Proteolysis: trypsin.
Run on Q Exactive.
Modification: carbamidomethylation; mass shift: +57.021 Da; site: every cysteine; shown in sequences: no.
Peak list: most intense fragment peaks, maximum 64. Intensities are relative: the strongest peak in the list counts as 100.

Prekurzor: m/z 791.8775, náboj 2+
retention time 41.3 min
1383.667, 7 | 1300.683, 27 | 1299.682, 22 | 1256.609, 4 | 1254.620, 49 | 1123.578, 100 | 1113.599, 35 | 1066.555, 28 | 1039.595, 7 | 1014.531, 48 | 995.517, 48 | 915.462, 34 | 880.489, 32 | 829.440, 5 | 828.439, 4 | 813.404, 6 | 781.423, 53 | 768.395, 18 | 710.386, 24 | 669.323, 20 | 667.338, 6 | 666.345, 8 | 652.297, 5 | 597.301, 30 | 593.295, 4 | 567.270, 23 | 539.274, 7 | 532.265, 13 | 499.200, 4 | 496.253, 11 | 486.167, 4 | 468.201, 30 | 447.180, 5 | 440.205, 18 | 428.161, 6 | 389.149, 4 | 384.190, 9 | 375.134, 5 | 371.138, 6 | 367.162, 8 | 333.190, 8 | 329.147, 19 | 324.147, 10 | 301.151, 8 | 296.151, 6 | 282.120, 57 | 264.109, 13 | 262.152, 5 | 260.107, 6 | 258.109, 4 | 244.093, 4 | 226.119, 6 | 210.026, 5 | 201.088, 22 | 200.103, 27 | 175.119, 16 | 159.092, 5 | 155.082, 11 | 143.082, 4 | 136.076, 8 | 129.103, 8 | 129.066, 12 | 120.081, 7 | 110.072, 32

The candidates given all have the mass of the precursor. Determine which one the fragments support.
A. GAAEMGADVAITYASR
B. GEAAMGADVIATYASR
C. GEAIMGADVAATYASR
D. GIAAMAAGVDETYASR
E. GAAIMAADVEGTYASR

A

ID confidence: almost certain, 99%
Peak annotations: 129.066 [b2]; 136.076 [imm Y]; 143.082 [internal-AA]; 175.119 [y1]; 200.103 [b3]; 201.088 [internal-AE]; 244.093 [internal-GAD]; 260.107 [internal-MGA]; 262.152 [y2]; 301.151 [a4]; 329.147 [b4]; 333.190 [y3]; 375.134 [internal-MGAD]; 389.149 [internal-AEMG]; 496.253 [y4]; 499.200 [b6-H2O]; 597.301 [y5]; 710.386 [y6]; 781.423 [y7]; 880.489 [y8]; 995.517 [y9]; 1066.555 [y10]; 1123.578 [y11]; 1254.620 [y12]; 1383.667 [y13]